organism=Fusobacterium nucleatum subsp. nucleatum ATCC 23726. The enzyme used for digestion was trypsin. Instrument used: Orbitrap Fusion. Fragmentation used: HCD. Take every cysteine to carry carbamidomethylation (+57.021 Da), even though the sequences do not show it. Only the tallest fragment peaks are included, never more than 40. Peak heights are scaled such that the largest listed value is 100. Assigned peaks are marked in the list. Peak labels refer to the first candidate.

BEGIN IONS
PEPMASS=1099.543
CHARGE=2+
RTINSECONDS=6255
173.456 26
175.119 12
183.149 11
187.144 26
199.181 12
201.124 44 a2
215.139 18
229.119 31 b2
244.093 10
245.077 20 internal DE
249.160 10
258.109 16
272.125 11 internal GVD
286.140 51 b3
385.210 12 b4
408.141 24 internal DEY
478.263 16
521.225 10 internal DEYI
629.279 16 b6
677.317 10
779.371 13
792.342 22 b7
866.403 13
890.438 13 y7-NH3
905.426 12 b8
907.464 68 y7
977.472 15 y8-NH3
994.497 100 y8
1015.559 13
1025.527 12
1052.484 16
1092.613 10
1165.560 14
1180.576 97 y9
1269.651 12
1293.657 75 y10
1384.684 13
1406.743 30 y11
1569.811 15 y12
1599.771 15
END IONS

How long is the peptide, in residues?
Peptide length = 18 residues.

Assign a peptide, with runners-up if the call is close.
DLGVDEYILWSPTNRYEK
Assignment confidence: almost certain

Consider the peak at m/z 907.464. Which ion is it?
The peak at m/z 907.464 is assigned to y7, which represents the last 7 residues (PTNRYEK), charge 1+.

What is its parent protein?
DUF4015 domain-containing protein (HMPREF0397_1175, D5RD90), residues 449 to 466.